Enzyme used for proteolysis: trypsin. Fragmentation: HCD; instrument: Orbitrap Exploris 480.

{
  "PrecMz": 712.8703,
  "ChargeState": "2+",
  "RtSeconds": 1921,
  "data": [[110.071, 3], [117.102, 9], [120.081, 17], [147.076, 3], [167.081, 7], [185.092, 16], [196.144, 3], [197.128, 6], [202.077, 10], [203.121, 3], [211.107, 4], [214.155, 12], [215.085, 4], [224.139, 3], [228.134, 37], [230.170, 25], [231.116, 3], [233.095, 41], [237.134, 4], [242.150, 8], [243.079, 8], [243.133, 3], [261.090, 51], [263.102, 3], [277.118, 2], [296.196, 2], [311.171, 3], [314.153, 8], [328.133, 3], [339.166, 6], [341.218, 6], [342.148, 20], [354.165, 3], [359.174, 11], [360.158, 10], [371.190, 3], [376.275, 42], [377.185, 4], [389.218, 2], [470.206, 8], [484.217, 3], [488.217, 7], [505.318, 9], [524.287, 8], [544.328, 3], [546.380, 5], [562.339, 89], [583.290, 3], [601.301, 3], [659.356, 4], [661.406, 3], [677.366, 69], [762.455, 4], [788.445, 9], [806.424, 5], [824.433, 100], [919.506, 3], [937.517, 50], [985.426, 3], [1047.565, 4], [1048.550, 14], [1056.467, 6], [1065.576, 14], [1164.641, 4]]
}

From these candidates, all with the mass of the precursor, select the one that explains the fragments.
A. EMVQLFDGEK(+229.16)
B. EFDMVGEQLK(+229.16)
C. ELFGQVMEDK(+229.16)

A, namely EMVQLFDGEK(+229.16).

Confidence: 0.99
Annotation:
  376.275 y(1)
  505.318 y(2)
  562.339 y(3)
  677.366 y(4)
  824.433 y(5)
  937.517 y(6)
  1065.576 y(7)
  1164.641 y(8)
  261.090 b(2)
  360.158 b(3)
  488.217 b(4)
  601.301 b(5)
  544.328 y(3)-H2O
  659.356 y(4)-H2O
  806.424 y(5)-H2O
  919.506 y(6)-H2O
  1047.565 y(7)-H2O
  1048.550 y(7)-NH3
  524.287 y(7)-H2O(2+)
  243.079 b(2)-H2O
  342.148 b(3)-H2O
  470.206 b(4)-H2O
  583.290 b(5)-H2O
  233.095 a(2)
  203.121 MV-CO internal
  214.155 QL-CO internal
  228.134 VQ internal
  231.116 MV internal
  242.150 QL internal
  263.102 FD internal
  341.218 VQL internal
  359.174 MVQ internal
  389.218 QLF internal
  120.081 immonium F
  230.170 whole tag